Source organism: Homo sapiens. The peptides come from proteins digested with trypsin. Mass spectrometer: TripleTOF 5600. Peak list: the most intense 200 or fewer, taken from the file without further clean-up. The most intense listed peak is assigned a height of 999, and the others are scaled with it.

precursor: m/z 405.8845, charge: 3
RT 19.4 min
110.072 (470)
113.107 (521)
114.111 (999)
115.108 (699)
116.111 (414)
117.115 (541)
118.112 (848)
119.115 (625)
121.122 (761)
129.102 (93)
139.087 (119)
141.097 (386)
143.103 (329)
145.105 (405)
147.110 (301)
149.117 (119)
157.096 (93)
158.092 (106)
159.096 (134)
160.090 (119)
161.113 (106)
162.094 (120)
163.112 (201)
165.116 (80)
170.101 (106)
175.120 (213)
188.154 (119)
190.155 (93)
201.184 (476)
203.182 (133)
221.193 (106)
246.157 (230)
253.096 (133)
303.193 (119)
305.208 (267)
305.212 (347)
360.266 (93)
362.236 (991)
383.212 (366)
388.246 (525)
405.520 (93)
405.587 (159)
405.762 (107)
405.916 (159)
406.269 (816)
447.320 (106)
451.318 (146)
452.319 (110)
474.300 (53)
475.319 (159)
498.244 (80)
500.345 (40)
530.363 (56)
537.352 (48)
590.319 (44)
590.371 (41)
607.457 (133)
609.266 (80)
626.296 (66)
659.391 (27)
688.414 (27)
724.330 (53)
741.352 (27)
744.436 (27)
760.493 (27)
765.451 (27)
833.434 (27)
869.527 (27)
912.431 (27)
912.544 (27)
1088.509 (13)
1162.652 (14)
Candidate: [iTRAQ8plex]-GLDQDHAR
Confidence in the match: 99%
Runners-up: none found
Modifications: an iTRAQ 8-plex tag on the N-terminus | Molecular formula: C43[13C]7H82N17[15N]O17 | Monoisotopic mass: 1214.6311 Da | Precursor mass error: +0.5 ppm | Cleavages seen: 7 of 7 | Taxon: Homo sapiens | Order taken from the database: none
Fragment assignments:
| m/z | ion |
|---|---|
| 175.120 | y1+ +R |
| 246.157 | y2+ +A |
| 383.212 | y3+ +H |
| 498.244 | y4+ +D |
| 626.296 | y5+ +Q |
| 362.236 | b1+ +[iTRAQ8plex]-G |
| 475.319 | b2+ +L |
| 833.434 | b5+ +DQD |
| 158.092 | y1-NH3+ |
| 447.320 | a2+ |
| 110.072 | H immonium |
| 305.212 | cleaved tag |
| 113.107 | tag reporter |
| 114.111 | tag reporter |
| 115.108 | tag reporter |
| 116.111 | tag reporter |
| 117.115 | tag reporter |
| 118.112 | tag reporter |
| 119.115 | tag reporter |
| 121.122 | tag reporter |